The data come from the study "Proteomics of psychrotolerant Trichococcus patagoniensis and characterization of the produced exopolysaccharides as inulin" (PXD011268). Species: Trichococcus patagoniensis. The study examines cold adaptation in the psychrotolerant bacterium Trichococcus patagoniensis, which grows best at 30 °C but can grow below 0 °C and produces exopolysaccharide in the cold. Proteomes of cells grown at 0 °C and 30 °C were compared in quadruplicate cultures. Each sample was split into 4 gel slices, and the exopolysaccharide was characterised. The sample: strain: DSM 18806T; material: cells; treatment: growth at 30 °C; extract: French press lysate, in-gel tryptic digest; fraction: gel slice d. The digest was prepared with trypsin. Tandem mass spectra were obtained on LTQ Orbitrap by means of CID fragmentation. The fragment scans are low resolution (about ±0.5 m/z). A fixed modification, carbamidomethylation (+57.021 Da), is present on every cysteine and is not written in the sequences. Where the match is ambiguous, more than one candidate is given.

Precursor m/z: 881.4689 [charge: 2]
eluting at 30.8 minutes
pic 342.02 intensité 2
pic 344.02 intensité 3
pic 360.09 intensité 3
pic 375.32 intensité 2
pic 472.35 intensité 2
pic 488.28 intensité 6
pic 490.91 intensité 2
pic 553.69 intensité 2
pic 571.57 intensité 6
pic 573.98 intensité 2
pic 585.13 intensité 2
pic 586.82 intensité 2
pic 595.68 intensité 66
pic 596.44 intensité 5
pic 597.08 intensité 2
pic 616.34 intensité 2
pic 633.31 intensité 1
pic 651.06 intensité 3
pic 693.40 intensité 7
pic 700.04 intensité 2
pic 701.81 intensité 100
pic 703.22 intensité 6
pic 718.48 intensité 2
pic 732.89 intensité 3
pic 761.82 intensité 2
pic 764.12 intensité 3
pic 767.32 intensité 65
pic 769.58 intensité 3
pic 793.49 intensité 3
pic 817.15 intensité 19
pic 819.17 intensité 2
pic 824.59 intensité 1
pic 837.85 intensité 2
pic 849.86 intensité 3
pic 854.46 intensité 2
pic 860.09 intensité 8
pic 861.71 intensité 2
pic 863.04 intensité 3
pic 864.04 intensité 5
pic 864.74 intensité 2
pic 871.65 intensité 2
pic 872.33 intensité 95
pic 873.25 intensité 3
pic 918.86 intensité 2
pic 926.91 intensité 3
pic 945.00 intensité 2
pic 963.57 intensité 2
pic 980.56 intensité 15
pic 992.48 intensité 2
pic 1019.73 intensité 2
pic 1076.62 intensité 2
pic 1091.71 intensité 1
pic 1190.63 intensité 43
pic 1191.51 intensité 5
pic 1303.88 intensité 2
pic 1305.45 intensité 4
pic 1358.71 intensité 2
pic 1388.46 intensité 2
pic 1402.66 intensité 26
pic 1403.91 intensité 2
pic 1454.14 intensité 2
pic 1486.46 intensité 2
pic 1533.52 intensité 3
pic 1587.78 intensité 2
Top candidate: EVMPDPIYNSKLVTR
Reliability: very high, 99%
PTMs: none
Molecular formula: C78H128N20O24S
Monoisotopic mass: 1760.9131 Da
From protein: Small ribosomal subunit protein uS7 (rpsG, A0A2T5IPA7)
Taxon: Trichococcus patagoniensis
Explained peaks: 342.02 is b3-18 | 360.09 is b3 | 375.32 is y3 | 488.28 is y4 | 595.68 is y10^2 | 616.34 is y5 | 651.06 is b6-18 | 701.81 is y12^2 | 703.22 is y6 | 764.12 is b7-18 | 767.32 is y13^2 | 817.15 is y14^2 or y7 | 872.33 is prec-18^2 | 980.56 is y8 | 1076.62 is y9-17 | 1190.63 is y10 | 1191.51 is y10 iso1 | 1402.66 is y12 | 1587.78 is b14